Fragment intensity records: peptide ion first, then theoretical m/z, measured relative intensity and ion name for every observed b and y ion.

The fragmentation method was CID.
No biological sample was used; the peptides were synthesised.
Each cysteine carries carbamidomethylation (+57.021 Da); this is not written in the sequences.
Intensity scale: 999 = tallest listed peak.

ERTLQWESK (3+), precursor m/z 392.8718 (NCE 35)
147.113 10 y1
234.145 120 y2
250.645 50 b4²⁺
275.137 160 y4²⁺
314.674 170 b5²⁺
339.166 130 y5²⁺
363.187 200 y3
387.199 40 b3
407.714 20 b6²⁺
446.232 20 y7²⁺
472.235 50 b7²⁺
500.283 110 b4
515.751 10 b8²⁺
524.283 50 y8²⁺
549.267 999 y4
628.341 30 b5
677.325 100 y5

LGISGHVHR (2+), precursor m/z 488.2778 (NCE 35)
171.113 30 b2
175.119 280 y1
274.656 90 y4²⁺
284.197 80 b3
303.167 50 y5²⁺
312.178 500 y2
346.683 569 y6²⁺
371.229 80 b4
401.222 10 b8²⁺
403.225 639 y7²⁺
411.246 310 y3
428.250 50 b5
431.736 859 y8²⁺
548.305 280 y4
565.309 190 b6
605.327 609 y5
664.378 360 b7
692.359 999 y6
801.437 390 b8
805.443 50 y7
862.464 50 y8

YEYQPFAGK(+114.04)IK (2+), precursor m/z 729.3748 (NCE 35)
293.113 170 b2
437.761 50 y7²⁺
456.177 80 b3
502.335 10 y3
559.356 90 y4
583.322 80 y9²⁺
584.235 150 b4
630.393 60 y5
647.843 10 y10²⁺
777.462 30 y6
828.356 10 b6
874.515 999 y7
899.393 40 b7
1002.573 70 y8
1165.636 70 y9
1198.553 10 b9
1311.637 30 b10

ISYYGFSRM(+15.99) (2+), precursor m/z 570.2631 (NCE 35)
166.053 30 y1
201.123 60 b2
322.154 70 y2
364.187 110 b3
388.673 20 y6²⁺
409.186 270 y3
470.205 589 y7²⁺
487.740 50 b8²⁺
513.721 120 y8²⁺
527.250 300 b4
556.255 360 y4
584.271 30 b5
613.276 999 y5
731.340 70 b6
776.340 569 y6
818.372 20 b7
939.403 360 y7
974.473 300 b8
1026.435 140 y8

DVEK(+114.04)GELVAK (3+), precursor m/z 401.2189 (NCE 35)
147.113 20 y1
215.103 230 b2
215.655 40 y4²⁺
218.150 40 y2
280.176 20 y5²⁺
293.645 120 b4²⁺
308.687 20 y6²⁺
317.218 100 y3
322.156 20 b5²⁺
344.145 80 b3
386.677 90 b6²⁺
430.302 370 y4
443.219 50 b7²⁺
492.753 30 b8²⁺
494.277 999 y8²⁺
528.272 30 b9²⁺
543.811 80 y9²⁺
559.345 40 y5
586.283 20 b4
616.366 160 y6
643.305 10 b5
772.347 20 b6

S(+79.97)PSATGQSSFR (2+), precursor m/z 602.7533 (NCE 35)
175.119 20 y1
265.058 210 b2
322.187 100 y2
352.090 50 b3
391.693 80 y7²⁺
409.219 210 y3
423.128 80 b4
427.212 60 y8²⁺
470.728 320 y9²⁺
496.251 360 y4
519.254 60 y10²⁺
524.175 120 b5
581.197 40 b6
624.310 120 y5
681.331 669 y6
709.255 110 b7
782.379 999 y7
796.287 30 b8
853.416 310 y8
883.319 20 b9
940.448 130 y9
1030.388 20 b10

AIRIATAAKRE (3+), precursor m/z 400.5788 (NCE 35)
171.118 18 b3²⁺
185.128 105 b2
216.632 70 y3²⁺
227.660 18 b4²⁺
252.150 421 y4²⁺
263.179 35 b5²⁺
287.669 386 y5²⁺
304.162 210 y2
313.703 88 b6²⁺
338.193 368 y6²⁺
341.230 158 b3
349.221 105 b7²⁺
373.711 105 y7²⁺
384.740 70 b8²⁺
430.253 70 y8²⁺
432.257 648 y3
454.314 123 b4
503.294 999 y4
508.304 421 y9²⁺
525.351 438 b5
526.838 175 b10²⁺
564.846 105 y10²⁺
574.331 579 y5
626.398 333 b6
675.378 175 y6
697.436 280 b7
768.473 70 b8

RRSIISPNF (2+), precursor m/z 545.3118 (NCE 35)
166.086 10 y1
280.129 50 y2
313.210 60 b2
313.708 40 b5²⁺
357.224 70 b6²⁺
377.182 240 y3
405.751 40 b7²⁺
462.772 999 b8²⁺
464.214 330 y4
513.326 40 b4
626.410 50 b5
690.382 10 y6
713.442 20 b6
924.537 10 b8
933.515 20 y8

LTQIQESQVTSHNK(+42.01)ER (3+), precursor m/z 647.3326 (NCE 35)
215.139 40 b2
343.198 80 b3
406.704 20 y6²⁺
456.282 80 b4
457.228 80 y7²⁺
506.762 40 y8²⁺
570.791 549 y9²⁺
584.340 50 b5
588.310 20 y4
614.307 160 y10²⁺
678.829 370 y11²⁺
713.383 20 b6
725.369 30 y5
733.865 170 b13²⁺
742.858 779 y12²⁺
799.400 819 y13²⁺
800.415 100 b7
812.401 10 y6
863.429 999 y14²⁺
913.953 200 y15²⁺
1027.542 10 b9

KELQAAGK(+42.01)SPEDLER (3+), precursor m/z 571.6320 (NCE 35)
175.119 10 y1
285.666 10 b5²⁺
304.162 40 y2
321.184 10 b6²⁺
349.695 20 b7²⁺
371.229 60 b3
379.688 779 y6²⁺
417.246 50 y3
423.204 390 y7²⁺
434.748 390 b8²⁺
478.264 749 b9²⁺
499.287 100 b4
508.256 80 y8²⁺
526.790 20 b10²⁺
532.273 90 y4
536.767 190 y9²⁺
570.325 20 b5
591.312 40 b11²⁺
607.804 90 y11²⁺
641.362 150 b6
648.825 30 b12²⁺
661.315 90 y5
671.833 30 y12²⁺
698.383 60 b7
705.367 50 b13²⁺
728.376 20 y13²⁺
758.368 999 y6
769.888 90 b14²⁺
845.400 440 y7
868.489 210 b8
955.521 350 b9
1072.527 30 y9